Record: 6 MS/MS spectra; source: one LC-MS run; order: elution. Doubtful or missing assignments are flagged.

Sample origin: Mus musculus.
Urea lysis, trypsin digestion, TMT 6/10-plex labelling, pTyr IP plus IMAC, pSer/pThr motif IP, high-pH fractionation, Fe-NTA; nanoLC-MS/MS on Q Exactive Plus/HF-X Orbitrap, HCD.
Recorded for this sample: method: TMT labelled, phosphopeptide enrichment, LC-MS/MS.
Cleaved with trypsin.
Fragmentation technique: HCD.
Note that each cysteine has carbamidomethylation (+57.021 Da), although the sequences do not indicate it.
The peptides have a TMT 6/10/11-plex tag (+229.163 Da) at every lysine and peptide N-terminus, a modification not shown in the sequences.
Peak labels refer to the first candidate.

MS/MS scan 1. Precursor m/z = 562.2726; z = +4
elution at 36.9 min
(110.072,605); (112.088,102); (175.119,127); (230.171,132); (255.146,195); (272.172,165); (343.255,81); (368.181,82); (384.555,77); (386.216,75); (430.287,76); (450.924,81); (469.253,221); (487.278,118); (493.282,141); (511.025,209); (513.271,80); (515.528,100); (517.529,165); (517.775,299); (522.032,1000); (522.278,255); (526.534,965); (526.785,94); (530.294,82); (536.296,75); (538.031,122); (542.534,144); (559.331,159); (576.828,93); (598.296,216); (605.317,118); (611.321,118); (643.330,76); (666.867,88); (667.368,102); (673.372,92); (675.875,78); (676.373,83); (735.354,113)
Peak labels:
ion	m/z
y1 +R	175.119
y2 +P	272.172
y3 +N	386.216
b1 +I	343.255
b2 +S	430.287
b3 +E	559.331
b4 +N	673.372
y2-NH3	255.146
y4-CH4SO	469.253
y5-CH4SO	598.296
y6-CH4SO	735.354
Imm-H	110.072
Imm-R-NH3	112.088
whole tag	230.171
Potential peptides:
1) ISENPRRS(+79.97)PTHEM(+15.99)NPR 65%
2) ISENPRRSPT(+79.97)HEM(+15.99)NPR 25%
The site of the modification is ambiguous.

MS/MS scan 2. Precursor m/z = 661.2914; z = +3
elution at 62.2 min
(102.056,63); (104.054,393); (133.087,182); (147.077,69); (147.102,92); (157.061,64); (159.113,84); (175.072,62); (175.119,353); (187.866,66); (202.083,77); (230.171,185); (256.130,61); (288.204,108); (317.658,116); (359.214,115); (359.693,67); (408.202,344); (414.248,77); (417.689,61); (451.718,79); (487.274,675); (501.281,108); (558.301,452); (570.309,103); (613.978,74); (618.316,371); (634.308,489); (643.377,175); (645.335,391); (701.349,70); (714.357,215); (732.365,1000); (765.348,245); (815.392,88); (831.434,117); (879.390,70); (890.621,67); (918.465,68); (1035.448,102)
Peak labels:
ion	m/z
y1 +R	175.119
y2 +L	288.204
b1 +E	359.214
b2 +Q	487.274
b3 +M(+15.99)	634.308
b4 +M	765.348
b5 +N	879.390
y4-H3PO4	414.248
y5-H3PO4	501.281
y6-H3PO4	558.301
y7-H3PO4	645.335
y8-H3PO4	732.365
y9-H3PO4	831.434
y10-H3PO4	918.465
b3-CH4SO	570.309
b4-CH4SO	701.349
b5-CH4SO	815.392
b7-H2O	1035.448
int. SS-CO	147.077
int. SS-H2O	157.061
int. SS	175.072
int. NS	202.083
Imm-E	102.056
Imm-M	104.054
whole tag	230.171
Potential peptides:
1) EQM(+15.99)MNSSVSSGSGS(+79.97)LR 80%
2) EQM(+15.99)MNSSVSSGS(+79.97)GSLR 20%
The site of the modification is ambiguous.

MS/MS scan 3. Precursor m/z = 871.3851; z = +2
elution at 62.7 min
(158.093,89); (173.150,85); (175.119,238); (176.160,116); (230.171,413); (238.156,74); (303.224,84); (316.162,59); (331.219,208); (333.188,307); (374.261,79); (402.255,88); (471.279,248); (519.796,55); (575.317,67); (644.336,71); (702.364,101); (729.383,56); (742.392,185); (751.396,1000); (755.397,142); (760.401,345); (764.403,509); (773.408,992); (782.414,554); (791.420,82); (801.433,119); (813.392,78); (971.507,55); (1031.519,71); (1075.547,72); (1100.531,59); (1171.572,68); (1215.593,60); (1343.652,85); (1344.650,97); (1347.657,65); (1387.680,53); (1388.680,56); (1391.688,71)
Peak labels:
ion	m/z
y1 +R	175.119
y3 +GT	333.188
y5 +LE	575.317
b1 +T	331.219
b2 +A	402.255
y1-NH3	158.093
y3-NH3	316.162
y6-H3PO4	644.336
y11-H3PO4	1075.547
b3-H3PO4	471.279
b6-H3PO4	702.364
b7-H3PO4	801.433
a1	303.224
a2	374.261
whole tag	230.171
Potential peptides:
1) TAS(+79.97)GSSVTS(+79.97)LEGTR 90%
Order taken from the database: S3-S9, L10-E11, G12-T13

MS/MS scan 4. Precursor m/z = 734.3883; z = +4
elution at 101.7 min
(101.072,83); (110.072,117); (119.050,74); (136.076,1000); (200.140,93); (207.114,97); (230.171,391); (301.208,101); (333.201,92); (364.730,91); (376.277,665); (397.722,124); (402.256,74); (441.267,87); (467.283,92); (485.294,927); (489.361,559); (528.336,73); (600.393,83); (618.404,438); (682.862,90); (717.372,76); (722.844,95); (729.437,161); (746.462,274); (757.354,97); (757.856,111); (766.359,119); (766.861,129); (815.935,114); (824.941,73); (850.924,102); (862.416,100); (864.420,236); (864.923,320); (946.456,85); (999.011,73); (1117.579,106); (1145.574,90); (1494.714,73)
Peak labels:
ion	m/z
y1 +K	376.277
y2 +L	489.361
y3 +E	618.404
y4 +Q	746.462
b1 +A	301.208
b2 +T	402.256
b11++	722.844
b12++ +S	766.359
b14++ +PV	864.420
y3-H2O	600.393
y4-NH3	729.437
y4-H2O++	364.730
b3-H3PO4	485.294
b12-H3PO4++	717.372
b12-H2O++	757.354
Imm-Q	101.072
Imm-Y	136.076
whole tag	230.171
b12-H2O++ M+1	757.856
b12++ M+1	766.861
b14++ M+1	864.923
Potential peptides:
1) ATT(+79.97)PPNQGRPDSPVYANLQELK 80%
2) ATTPPNQGRPDS(+79.97)PVYANLQELK 10%
The site of the modification is ambiguous.

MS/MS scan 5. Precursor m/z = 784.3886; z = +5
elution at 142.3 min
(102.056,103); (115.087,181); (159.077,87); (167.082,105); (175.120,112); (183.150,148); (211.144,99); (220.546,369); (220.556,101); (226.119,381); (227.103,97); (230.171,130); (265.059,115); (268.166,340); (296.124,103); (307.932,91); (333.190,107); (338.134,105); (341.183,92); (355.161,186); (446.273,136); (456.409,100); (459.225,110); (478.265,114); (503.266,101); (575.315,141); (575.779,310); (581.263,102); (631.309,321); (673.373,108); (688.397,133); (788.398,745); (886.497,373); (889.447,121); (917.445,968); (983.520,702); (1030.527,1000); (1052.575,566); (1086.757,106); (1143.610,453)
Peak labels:
ion	m/z
y1 +R	175.120
y3 +AS	333.190
y4 +L	446.273
y5 +E	575.315
y6 +L	688.397
y8 +PT	886.497
y10++ +PS(+79.97)	575.779
b3 +EGS	503.266
b5 +LG	673.373
b6 +D	788.398
b7 +E	917.445
b8 +L	1030.527
b9 +L	1143.610
y9-H3PO4++	478.265
y10-H3PO4	1052.575
a7	889.447
int. AS	159.077
int. LP-CO	183.150
int. LP	211.144
int. PQ	226.119
int. EP	227.103
int. PS(+79.97)	265.059
int. PLG	268.166
int. EPQ	355.161
int. PLGYAE	631.309
Imm-E	102.056
whole tag	230.171
Potential peptides:
1) EGSLGDELLPLGYAEPEPQEGASAGAPS(+79.97)PTLELASR 90%
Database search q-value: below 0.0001; Order taken from the database: E1-S3, L4-G5, P10-A26, P27-S28, P29-T30, A34-S35

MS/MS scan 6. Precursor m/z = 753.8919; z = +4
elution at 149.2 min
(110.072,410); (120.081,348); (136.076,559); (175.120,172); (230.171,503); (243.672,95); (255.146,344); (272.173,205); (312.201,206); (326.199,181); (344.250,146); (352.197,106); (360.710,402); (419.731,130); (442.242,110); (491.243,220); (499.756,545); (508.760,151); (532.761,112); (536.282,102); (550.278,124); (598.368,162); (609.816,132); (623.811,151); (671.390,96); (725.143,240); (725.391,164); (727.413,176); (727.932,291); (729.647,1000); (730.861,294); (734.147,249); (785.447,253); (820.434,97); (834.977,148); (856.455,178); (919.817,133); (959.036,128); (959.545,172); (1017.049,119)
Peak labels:
ion	m/z
y1 +R	175.120
y2 +P	272.173
y6	598.368
y7 +E	727.413
y8 +E	856.455
y10++ +QK	671.390
y11++ +L	727.932
y12++ +D	785.447
y13++ +V	834.977
y15++ +TF	959.036
b3++ +RQH	326.199
y2-NH3	255.146
y8-H2O++	419.731
b4-H3PO4++	360.710
b5-H3PO4++	442.242
b6-H3PO4++	499.756
b7-H3PO4++	550.278
b8-H3PO4++	623.811
b10-H3PO4++	730.861
Imm-H	110.072
Imm-F	120.081
Imm-Y	136.076
whole tag	230.171
y15++ M+1	959.545
Potential peptides:
1) RQHS(+79.97)YDTFVDLQKEEAALAPR 99%
Order taken from the database: R1-H3, S4-D6, T7-F8, Q12-K13, A16-A19